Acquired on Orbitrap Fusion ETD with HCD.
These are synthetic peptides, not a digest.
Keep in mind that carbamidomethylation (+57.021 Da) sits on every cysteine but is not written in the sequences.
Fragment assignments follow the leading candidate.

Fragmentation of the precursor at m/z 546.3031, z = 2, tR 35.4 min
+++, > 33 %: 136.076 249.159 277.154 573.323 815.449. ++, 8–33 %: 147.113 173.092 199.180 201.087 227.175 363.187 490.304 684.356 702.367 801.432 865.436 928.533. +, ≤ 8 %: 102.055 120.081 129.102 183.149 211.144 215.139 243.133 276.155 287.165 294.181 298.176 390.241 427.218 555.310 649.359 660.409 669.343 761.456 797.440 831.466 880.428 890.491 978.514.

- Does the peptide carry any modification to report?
  No reportable modification.

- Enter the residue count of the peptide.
  Number of residues: 9.

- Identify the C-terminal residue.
  Lysine, i.e. K.

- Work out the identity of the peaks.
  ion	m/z
imm(E)	102.055
y1-H2O	129.102
imm(Y)	136.076
y1	147.113
PI-CO internal	183.149
LL-CO internal	199.180
PI internal	211.144
LE-CO internal	215.139
LL internal	227.175
LE internal	243.133
a2	249.159
y2	276.155
b2	277.154
y5++	287.165
PIS internal	298.176
y3	363.187
b3	390.241
EPIS internal	427.218
y5-H2O	555.310
y5	573.323
y6-H2O	684.356
y6	702.367
y7-H2O	797.440
y7	815.449
y8	928.533

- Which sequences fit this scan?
  YLLEPISEK - confident

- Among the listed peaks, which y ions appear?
  y1, y2, y3, y5, y6, y7 and y8.

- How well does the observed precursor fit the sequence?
  The mass error is +0.6 ppm, as the calculated m/z is 546.3028.

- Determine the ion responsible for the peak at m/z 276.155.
  Ion y2 is the peak at m/z 276.155: the last 2 residues (EK), charge 1+.

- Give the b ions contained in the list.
  b2 and b3.